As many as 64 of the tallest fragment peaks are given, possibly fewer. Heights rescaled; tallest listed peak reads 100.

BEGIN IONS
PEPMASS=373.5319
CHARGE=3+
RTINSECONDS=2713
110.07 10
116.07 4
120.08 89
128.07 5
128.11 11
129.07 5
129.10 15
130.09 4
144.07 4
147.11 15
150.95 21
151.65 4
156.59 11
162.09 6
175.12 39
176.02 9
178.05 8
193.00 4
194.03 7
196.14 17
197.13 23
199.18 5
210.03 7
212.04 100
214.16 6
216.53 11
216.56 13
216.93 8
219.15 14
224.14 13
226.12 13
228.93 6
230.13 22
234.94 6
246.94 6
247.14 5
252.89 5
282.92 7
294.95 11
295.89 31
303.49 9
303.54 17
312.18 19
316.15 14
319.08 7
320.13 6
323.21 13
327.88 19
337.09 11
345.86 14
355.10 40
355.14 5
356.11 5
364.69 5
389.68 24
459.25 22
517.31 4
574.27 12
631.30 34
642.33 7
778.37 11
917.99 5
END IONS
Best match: QLVFGDFHR
Match probability: 99%
Calculated mass: 1117.5669 Da | Mass error: +6.2 ppm | Share of listed intensity explained: 39% | Measured neutral mass: 1117.574 Da
Fragment matches:
110.07 → imm H
120.08 → imm F
156.59 → y2²⁺
175.12 → y1
214.16 → a2
224.14 → b2-H2O
230.13 → y3²⁺
312.18 → y2
316.15 → y5²⁺
320.13 → internal FGD
323.21 → b3-H2O
389.68 → y6²⁺
459.25 → y3
574.27 → y4
631.30 → y5
642.33 → b6-H2O
778.37 → y6

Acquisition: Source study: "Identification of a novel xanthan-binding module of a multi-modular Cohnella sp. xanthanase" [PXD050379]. The sample originates from Cohnella sp. Experimental condition: strain: 56 VKM B-36720; genome: JAZDQE000000000; material: culture supernatant (secretome); extract: in-gel tryptic digest. Enzymatic digestion was performed using trypsin. Instrument: Q Exactive HF; fragmentation: HCD.